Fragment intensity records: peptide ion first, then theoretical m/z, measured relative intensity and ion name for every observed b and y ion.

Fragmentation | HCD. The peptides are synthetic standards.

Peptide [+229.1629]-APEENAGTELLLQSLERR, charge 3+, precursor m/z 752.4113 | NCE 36
166.114	48.0 y2 2+
175.119	63.0 y1
287.177	2.0 y4 2+
301.207	100.0 b1
330.693	5.0 y5 2+
331.220	34.0 y2
394.722	6.0 y6 2+
398.260	2.0 b2
451.264	8.0 y7 2+
460.263	2.0 y3
507.806	7.0 y8 2+
527.303	21.0 b3
564.348	22.0 y9 2+
573.347	3.0 y4
628.870	4.0 y10 2+
656.345	23.0 b4
660.379	8.0 y5
679.394	3.0 y11 2+
707.904	7.0 y12 2+
743.423	7.0 y13 2+
770.388	21.0 b5
788.437	7.0 y6
800.444	13.0 y14 2+
841.425	13.0 b6
864.966	13.0 y15 2+
898.447	11.0 b7
901.521	7.0 y7
929.487	4.0 y16 2+
978.013	67.0 y17 2+
999.494	5.0 b8
1041.057	14.0 b17 2+
1127.690	2.0 y9
1128.537	22.0 b9
1241.621	11.0 b10
1354.705	6.0 b11
1467.789	2.0 b12

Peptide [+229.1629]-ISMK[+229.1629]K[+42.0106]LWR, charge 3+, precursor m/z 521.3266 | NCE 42
175.119	79.0 y1
343.254	28.0 b1
361.198	13.0 y2
430.286	14.0 b2
459.796	41.0 b4 2+
474.282	10.0 y3
501.327	7.0 y5 2+
544.849	100.0 b5 2+
561.327	10.0 b3
566.847	6.0 y6 2+
601.391	47.0 b6 2+
610.363	45.0 y7 2+
644.388	8.0 y4
1001.646	2.0 y5
1088.690	2.0 b5
1219.718	6.0 y7

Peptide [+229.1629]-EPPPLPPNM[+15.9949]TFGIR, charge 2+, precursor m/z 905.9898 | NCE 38
175.119	12.0 y1
345.224	2.0 y3
359.213	100.0 b1
456.266	27.0 b2
476.239	2.0 y8 2+
492.293	12.0 y4
524.766	21.0 y9 2+
553.318	3.0 b3
593.341	5.0 y5
650.371	1.0 b4
678.361	14.0 y12 2+
726.887	4.0 y13 2+
763.455	11.0 b5
951.472	3.0 y8
1048.524	9.0 y9
1161.609	1.0 y10
1258.661	5.0 y11
1355.714	2.0 y12
1452.767	3.0 y13